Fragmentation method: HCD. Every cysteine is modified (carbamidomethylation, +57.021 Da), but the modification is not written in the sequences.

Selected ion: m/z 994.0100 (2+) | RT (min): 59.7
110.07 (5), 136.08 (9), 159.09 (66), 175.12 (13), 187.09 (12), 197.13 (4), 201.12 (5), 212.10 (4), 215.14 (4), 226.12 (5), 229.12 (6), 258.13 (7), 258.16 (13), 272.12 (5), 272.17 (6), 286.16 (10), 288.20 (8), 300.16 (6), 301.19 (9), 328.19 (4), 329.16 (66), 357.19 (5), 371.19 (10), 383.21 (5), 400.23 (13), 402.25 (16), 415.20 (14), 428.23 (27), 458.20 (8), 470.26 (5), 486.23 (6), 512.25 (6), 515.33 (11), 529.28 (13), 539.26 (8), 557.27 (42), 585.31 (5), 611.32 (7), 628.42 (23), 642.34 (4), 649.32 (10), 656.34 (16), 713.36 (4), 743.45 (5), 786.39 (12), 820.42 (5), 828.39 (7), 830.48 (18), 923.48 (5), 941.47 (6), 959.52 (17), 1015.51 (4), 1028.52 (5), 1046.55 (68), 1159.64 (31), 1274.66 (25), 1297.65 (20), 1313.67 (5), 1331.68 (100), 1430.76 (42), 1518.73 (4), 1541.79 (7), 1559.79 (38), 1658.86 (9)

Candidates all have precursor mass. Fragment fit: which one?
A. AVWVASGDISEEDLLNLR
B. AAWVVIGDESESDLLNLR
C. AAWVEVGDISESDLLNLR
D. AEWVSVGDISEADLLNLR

Candidate C. b and y ion matches: 8 for A, 15 for B, 21 for C and 7 for D.

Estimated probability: 99%
Assignments: y1 at 175.12, y2 at 288.20, y3 at 402.25, y4 at 515.33, y6 at 743.45, y7 at 830.48, y8 at 959.52, y9 at 1046.55, y10 at 1159.64, y11 at 1274.66, y12 at 1331.68, y13 at 1430.76, y14 at 1559.79, y15 at 1658.86, b3 at 329.16, b4 at 428.23, b5 at 557.27, b6 at 656.34, b7 at 713.36, b8 at 828.39, b9 at 941.47, y12-18 at 1313.67, y14-18 at 1541.79, b5-18 at 539.26, a4 at 400.23, a5 at 529.28, int. IS at 201.12, int. VE at 229.12, int. AW at 258.13, int. WV-28 at 258.16, int. VGD at 272.12, int. WV at 286.16, int. VEV at 328.19, int. AWV at 357.19, int. WVE at 415.20, imm(W) at 159.09